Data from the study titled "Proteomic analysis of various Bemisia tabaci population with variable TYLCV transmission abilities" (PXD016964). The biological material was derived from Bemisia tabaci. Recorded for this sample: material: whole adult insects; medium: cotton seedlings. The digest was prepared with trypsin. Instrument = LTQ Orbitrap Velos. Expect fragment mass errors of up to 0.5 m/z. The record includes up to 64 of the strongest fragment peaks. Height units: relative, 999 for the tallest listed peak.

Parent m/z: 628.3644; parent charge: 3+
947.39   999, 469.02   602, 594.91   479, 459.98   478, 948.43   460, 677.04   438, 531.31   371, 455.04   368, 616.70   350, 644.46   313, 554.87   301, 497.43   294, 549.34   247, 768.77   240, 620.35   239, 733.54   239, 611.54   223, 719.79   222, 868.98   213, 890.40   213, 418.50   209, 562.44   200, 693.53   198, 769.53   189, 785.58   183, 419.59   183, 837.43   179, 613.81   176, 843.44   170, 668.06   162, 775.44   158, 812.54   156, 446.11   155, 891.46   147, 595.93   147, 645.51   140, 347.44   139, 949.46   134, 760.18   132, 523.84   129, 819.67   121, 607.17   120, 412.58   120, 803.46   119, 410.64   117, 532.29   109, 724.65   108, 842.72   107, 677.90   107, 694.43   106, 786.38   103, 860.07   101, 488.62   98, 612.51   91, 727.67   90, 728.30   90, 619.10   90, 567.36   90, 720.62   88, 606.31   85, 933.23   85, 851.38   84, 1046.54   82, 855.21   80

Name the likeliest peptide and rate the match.
1) LNRLPVGSVGDMIIATVK, probability 99%

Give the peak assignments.
947.39 -> y9; 469.02 -> b9²⁺; 459.98 -> b9-H2O²⁺; 948.43 -> y9 M+1; 677.04 -> b13²⁺; 531.31 -> y5; 644.46 -> y6; 554.87 -> b11²⁺; 497.43 -> b4 or b10²⁺; 620.35 -> b12²⁺; 733.54 -> b14²⁺ or b7-NH3; 868.98 -> b17²⁺; 890.40 -> y8; 693.53 -> b6; 837.43 -> b8; 775.44 -> y7; 891.46 -> y8 M+1; 347.44 -> y3 or b6²⁺; 523.84 -> y10²⁺; 819.67 -> b16²⁺ or y16-H2O²⁺; 532.29 -> y5 M+1; 694.43 -> b6 M+1; 567.36 -> y11²⁺; 1046.54 -> y10

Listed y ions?
y5, y6, y7, y8, y9, y10 and y11.